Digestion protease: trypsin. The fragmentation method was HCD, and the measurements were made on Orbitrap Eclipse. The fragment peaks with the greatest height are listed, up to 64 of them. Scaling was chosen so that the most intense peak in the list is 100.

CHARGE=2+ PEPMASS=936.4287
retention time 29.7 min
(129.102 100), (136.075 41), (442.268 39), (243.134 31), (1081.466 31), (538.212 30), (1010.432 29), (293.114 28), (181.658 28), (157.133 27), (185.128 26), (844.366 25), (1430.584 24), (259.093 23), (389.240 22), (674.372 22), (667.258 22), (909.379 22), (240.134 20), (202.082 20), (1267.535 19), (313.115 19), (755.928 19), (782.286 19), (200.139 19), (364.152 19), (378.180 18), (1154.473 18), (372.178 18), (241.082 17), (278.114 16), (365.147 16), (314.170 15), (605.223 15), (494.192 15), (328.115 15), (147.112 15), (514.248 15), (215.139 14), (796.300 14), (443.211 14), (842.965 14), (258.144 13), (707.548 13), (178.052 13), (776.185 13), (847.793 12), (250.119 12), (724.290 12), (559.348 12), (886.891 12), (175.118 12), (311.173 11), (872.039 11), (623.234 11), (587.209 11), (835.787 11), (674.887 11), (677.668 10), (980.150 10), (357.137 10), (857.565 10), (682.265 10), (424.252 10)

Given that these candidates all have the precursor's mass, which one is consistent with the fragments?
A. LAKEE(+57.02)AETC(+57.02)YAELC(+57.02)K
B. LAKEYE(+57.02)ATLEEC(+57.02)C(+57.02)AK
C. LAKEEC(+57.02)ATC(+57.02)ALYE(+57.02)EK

(B)
How many b and y ions match? 5 for A, 13 for B and 5 for C.

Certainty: very likely
Peak labels: 129.102 -> y1-H2O, 136.075 -> imm. Y, 147.112 -> y1, 157.133 -> a2, 185.128 -> b2, 200.139 -> y2-H2O, 372.178 -> int LEE, 378.180 -> y3, 424.252 -> b4-H2O, 442.268 -> b4, 538.212 -> y4, 667.258 -> y5, 796.300 -> y6, 844.366 -> y13++, 909.379 -> y7, 1010.432 -> y8, 1081.466 -> y9, 1267.535 -> y10, 1430.584 -> y11